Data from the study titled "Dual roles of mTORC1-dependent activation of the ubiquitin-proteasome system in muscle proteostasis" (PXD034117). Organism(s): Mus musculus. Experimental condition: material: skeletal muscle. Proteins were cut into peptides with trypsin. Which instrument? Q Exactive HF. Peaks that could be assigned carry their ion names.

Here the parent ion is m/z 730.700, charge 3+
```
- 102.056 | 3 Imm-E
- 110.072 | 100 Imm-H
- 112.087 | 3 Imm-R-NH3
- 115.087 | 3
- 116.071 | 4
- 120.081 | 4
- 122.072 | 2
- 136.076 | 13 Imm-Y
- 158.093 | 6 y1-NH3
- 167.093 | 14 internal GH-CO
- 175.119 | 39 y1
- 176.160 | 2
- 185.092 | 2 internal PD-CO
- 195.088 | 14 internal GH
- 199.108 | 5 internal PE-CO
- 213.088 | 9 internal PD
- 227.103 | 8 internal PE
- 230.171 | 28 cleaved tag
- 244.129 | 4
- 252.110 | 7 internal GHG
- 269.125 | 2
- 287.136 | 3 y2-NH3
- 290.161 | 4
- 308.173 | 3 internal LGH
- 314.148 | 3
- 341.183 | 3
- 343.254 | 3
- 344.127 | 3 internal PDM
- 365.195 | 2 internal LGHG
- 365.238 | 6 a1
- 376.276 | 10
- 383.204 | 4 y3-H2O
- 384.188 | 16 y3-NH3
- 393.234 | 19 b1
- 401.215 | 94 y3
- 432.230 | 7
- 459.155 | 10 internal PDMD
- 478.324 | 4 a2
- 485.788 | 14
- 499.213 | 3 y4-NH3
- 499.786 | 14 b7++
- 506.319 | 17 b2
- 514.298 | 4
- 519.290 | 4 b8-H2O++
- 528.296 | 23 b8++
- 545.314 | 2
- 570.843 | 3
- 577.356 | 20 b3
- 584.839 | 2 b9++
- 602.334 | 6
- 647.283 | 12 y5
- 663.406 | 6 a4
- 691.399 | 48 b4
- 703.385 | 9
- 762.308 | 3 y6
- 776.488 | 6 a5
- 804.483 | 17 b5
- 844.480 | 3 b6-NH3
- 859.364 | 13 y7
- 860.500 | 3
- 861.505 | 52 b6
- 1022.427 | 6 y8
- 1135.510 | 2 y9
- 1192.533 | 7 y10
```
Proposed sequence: (tmt)-YIANLGHGLYPDMDPER
Probability correct: 99%
Formula: C95[13C]4H149N24[15N]O29S; Monoisotopic mass: 2189.0778 Da; Matched intensity: 88%; Bond coverage: 14 of 16; Source protein: Uroporphyrinogen decarboxylase (Urod, P70697); Residues: 333-349; Protein's organism: Mus musculus; Observed mass: 2189.078 Da